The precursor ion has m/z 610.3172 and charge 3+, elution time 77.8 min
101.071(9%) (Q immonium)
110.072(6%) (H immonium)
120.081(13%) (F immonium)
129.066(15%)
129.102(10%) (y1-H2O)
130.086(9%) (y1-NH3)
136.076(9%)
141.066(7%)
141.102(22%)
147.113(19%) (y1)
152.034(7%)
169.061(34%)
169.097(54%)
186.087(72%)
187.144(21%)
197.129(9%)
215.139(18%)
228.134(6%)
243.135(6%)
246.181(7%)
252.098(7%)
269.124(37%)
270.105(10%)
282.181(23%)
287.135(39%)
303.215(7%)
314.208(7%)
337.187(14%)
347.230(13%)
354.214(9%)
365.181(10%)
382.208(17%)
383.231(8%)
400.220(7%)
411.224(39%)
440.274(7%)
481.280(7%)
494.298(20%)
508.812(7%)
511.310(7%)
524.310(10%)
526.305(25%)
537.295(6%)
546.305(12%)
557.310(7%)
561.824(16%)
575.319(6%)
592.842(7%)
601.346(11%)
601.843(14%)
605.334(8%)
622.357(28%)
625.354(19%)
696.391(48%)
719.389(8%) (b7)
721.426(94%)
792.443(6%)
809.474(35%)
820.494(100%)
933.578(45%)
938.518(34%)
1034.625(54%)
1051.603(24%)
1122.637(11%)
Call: LSGHPNIVQFCSAASIGK, toss-up
Probably co-isolated: GQTLVVQFTVK (2+), giving 186.09 b2, 246.18 y2, 287.14 b3, 347.23 y3, 400.22 b4, 494.30 y4, 622.36 y5, 721.43 y6, 820.49 y7, 933.58 y8, 1034.63 y9

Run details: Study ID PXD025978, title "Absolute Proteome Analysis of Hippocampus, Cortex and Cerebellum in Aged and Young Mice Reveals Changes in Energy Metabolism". The biological source of the sample is Mus musculus. Sample details: strain: C57BL/10J; extract: SDS lysate, MED FASP LysC and trypsin digest. Protease for the digest: trypsin. Run on Q Exactive HF, fragmented with HCD.